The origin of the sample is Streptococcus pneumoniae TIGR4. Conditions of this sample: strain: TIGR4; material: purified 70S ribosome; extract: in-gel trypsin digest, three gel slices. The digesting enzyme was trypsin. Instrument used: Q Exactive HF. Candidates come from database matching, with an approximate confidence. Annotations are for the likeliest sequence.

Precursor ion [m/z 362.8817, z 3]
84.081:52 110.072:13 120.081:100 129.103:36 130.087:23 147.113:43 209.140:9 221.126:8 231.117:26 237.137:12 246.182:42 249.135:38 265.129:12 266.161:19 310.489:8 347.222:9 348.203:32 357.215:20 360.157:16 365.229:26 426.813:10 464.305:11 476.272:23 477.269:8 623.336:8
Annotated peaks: y(1) 147.11 | y(2) 246.18 | y(4) 476.27 | y(5) 623.34 | b(2) 266.16 | b(3) 365.23 | y(1)-H2O 129.10 | y(1)-NH3 130.09 | y(3)-H2O 357.22 | b(2)-NH3 249.14 | b(3)-H2O 347.22 | b(3)-NH3 348.20 | internal HV-CO 209.14 | internal HV 237.14 | imm(K-NH3) 84.08 | imm(H) 110.07 | imm(F) 120.08
Call: KHVVFTEVK
ID confidence: 0.99
Molecular formula: C51H83N13O13
Monoisotopic mass: 1085.6233 Da
Precursor error: -0.1 ppm
Source protein: Large ribosomal subunit protein bL33C (rpmG3, P61360)
Species: Streptococcus pneumoniae
Order not shown by the fragments: K1-H2, T6-E7